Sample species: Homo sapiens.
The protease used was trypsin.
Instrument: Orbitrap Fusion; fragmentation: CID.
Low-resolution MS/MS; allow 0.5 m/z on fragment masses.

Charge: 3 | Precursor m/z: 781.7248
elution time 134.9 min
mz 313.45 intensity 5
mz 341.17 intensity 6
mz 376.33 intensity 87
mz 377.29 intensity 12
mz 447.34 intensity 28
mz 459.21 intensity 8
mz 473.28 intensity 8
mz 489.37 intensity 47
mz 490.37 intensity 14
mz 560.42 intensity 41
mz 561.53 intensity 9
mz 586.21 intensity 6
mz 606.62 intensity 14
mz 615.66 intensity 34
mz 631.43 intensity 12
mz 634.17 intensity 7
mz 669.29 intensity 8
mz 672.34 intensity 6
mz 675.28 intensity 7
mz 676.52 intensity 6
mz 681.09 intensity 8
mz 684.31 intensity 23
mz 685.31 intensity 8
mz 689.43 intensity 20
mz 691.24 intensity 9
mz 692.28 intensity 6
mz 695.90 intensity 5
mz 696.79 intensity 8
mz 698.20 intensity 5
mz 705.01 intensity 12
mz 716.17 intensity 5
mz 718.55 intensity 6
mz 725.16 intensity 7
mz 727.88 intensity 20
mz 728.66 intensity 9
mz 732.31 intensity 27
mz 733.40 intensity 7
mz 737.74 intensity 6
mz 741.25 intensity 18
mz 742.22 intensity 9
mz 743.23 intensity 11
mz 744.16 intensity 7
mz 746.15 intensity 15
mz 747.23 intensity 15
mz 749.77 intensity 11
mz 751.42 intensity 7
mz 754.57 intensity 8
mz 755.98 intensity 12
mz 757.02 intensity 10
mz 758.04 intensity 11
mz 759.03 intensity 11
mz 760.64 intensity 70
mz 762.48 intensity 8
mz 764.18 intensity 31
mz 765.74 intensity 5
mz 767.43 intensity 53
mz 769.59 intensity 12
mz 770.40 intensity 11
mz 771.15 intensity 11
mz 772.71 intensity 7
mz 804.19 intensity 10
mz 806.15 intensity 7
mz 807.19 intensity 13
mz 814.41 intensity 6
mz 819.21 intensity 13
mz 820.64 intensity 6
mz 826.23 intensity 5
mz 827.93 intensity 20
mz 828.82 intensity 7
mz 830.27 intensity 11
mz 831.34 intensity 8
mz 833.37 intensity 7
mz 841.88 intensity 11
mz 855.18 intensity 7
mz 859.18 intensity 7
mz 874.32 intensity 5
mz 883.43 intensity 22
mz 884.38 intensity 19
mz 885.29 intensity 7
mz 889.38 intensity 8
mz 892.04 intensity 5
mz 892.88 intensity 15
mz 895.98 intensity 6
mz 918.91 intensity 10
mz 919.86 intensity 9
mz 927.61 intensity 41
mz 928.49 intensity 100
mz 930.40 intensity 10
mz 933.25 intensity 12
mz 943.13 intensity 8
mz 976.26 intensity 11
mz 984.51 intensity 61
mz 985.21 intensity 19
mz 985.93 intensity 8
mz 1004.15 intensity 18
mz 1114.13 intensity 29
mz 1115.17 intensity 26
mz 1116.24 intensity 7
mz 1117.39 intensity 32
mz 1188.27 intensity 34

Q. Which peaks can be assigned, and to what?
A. y1 +K(+229.16) = 376.33 | y2 +L = 489.37 | y3 +A = 560.42 | y4 +E = 689.43 | y9^2+ = 615.66 | y15^2+ = 943.13 | b3 +(+42.01)-MER = 459.21 | b5 +PQ = 684.31 | b12^2+ = 727.88 | b14^2+ +LS = 827.93 | b15^2+ +E = 892.88 | b16^2+ +A = 927.61 | b17^2+ +L = 984.51 | b15-H2O^2+ = 883.43 | b16-H2O^2+ = 918.91 | y10^2+ or y16^3+ = 681.09 | y1 isotope = 377.29 | y2 isotope = 490.37 | y3 isotope = 561.53 | b5 isotope = 685.31

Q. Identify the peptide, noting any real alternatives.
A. (+42.01)-MERPQPDSMPQDLSEALK(+229.16)
P(correct): 0.99

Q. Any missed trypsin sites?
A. It has none.